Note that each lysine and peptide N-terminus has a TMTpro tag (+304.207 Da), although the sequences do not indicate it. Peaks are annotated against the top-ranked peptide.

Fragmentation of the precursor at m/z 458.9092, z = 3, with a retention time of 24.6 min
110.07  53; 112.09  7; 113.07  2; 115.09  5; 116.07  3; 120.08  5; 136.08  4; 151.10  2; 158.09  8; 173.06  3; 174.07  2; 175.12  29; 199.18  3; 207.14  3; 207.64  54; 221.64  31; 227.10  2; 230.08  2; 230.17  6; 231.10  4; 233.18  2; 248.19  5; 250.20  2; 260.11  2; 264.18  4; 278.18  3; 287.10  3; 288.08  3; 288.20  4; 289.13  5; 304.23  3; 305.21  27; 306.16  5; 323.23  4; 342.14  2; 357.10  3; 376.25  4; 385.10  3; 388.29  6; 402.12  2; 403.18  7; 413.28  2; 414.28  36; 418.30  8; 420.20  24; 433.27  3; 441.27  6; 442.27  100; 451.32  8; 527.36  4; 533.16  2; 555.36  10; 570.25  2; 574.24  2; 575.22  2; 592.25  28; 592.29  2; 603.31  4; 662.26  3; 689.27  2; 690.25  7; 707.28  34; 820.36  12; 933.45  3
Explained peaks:
- 175.12: y1
- 306.16: y2
- 420.20: y3
- 592.25: y5
- 707.28: y6
- 820.36: y7
- 933.45: y8
- 442.27: b1
- 221.64: b1++
- 555.36: b2
- 278.18: b2++
- 158.09: y1-NH3
- 289.13: y2-NH3
- 403.18: y3-NH3
- 574.24: y5-H2O
- 575.22: y5-NH3
- 689.27: y6-H2O
- 690.25: y6-NH3
- 592.29: b8-NH3++
- 414.28: a1
- 527.36: a2
- 173.06: internal N[Deamidated]G
- 230.08: internal DN
- 287.10: internal GDN
- 288.08: internal N[Deamidated]GD
- 402.12: internal N[Deamidated]GDN
- 110.07: Imm-H
- 112.09: Imm-R-NH3
- 305.21: intact tag
Potential peptides:
- HLLN[Deamidated]GDNMR (99%)
Formula: C51[13C]7H96N16[15N]2O18S; Monoisotopic mass: 1373.7046 Da; Precursor error: +0.8 ppm; Bonds covered: 7 of 8; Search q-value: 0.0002; Species: Homo sapiens; Precursor neutral mass: 1373.706 Da

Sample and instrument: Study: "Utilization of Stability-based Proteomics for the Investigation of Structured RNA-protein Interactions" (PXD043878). Species of origin: Homo sapiens. Experimental condition: strain: LNCaP; material: nuclear lysate. Digestion protease: trypsin. The measurements used Orbitrap Exploris 480 as the mass spectrometer and HCD for fragmentation.